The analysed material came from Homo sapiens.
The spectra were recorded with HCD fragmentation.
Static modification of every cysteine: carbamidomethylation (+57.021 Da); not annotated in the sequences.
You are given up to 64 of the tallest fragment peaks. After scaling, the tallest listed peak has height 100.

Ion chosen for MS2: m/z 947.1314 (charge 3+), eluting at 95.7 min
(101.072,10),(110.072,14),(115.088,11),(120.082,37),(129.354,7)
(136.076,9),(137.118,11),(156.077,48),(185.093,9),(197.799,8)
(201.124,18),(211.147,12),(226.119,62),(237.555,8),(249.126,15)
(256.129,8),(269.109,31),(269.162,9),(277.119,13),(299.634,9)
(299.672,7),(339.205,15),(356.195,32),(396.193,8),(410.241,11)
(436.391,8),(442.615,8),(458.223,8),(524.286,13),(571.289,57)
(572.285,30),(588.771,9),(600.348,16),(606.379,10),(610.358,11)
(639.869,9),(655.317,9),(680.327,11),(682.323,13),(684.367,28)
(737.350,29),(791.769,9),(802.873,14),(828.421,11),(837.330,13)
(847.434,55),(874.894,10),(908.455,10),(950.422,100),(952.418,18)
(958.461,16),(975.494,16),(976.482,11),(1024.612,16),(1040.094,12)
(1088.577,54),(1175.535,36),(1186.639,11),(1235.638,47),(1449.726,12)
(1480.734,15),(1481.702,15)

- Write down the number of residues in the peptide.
  Number of residues: 24.

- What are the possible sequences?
  MHPNNENLPQLANMFLQYLSQSLH
Est. probability: 99%

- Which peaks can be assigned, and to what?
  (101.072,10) immonium Q,(110.072,14) immonium H,(115.088,11) ?,(120.082,37) immonium F,(129.354,7) ?
(136.076,9) immonium Y,(137.118,11) ?,(156.077,48) y1,(185.093,9) ?,(197.799,8) ?
(201.124,18) int. LS,(211.147,12) int. LP,(226.119,62) int. PQ,(237.555,8) ?,(249.126,15) ?
(256.129,8) ?,(269.109,31) b2,(269.162,9) y2,(277.119,13) ?,(299.634,9) ?
(299.672,7) ?,(339.205,15) int. LPQ,(356.195,32) y3,(396.193,8) ?,(410.241,11) int. PQLA
(436.391,8) ?,(442.615,8) ?,(458.223,8) ?,(524.286,13) int. PQLAN,(571.289,57) y5
(572.285,30) ?,(588.771,9) ?,(600.348,16) ?,(606.379,10) ?,(610.358,11) ?
(639.869,9) ?,(655.317,9) ?,(680.327,11) b12^2+,(682.323,13) int. PNNENL,(684.367,28) y6
(737.350,29) b13^2+,(791.769,9) ?,(802.873,14) b14^2+,(828.421,11) ?,(837.330,13) b7
(847.434,55) y7,(874.894,10) ?,(908.455,10) ?,(950.422,100) b8,(952.418,18) ?
(958.461,16) y8-NH3,(975.494,16) y8,(976.482,11) ?,(1024.612,16) ?,(1040.094,12) ?
(1088.577,54) y9,(1175.535,36) b10,(1186.639,11) ?,(1235.638,47) y10,(1449.726,12) ?
(1480.734,15) y12,(1481.702,15) ?

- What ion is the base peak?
  The ion observed at m/z 950.422 is b8. It represents the first 8 residues (MHPNNENL), charge 1+.